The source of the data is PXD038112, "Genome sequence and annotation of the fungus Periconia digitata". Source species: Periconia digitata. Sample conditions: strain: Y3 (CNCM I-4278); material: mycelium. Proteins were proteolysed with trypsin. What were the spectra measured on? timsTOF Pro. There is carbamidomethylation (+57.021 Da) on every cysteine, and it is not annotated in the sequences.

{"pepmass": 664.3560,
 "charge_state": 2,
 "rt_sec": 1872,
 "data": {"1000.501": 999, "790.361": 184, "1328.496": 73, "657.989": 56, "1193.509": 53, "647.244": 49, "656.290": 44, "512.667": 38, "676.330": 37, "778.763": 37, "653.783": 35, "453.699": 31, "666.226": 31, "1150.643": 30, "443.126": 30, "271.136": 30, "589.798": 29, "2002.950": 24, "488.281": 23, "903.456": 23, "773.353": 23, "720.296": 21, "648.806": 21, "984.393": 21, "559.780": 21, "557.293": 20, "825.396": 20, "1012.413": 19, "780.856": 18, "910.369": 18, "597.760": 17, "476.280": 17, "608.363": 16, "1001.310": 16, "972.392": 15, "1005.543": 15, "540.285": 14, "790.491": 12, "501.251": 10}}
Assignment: TLIPINVDATDR
Confidence in the match: 0.90
Elemental formula: C57H98N16O20
Precursor mass error: -12.7 ppm
Backbone bonds with an ion: 5 of 11
Order taken from the database: T1-L2, V7-R12
Fragment matches:
- 557.293: y10++
- 676.330: y6
- 773.353: y7-NH3
- 790.361: y7
- 903.456: y8
- 1000.501: y9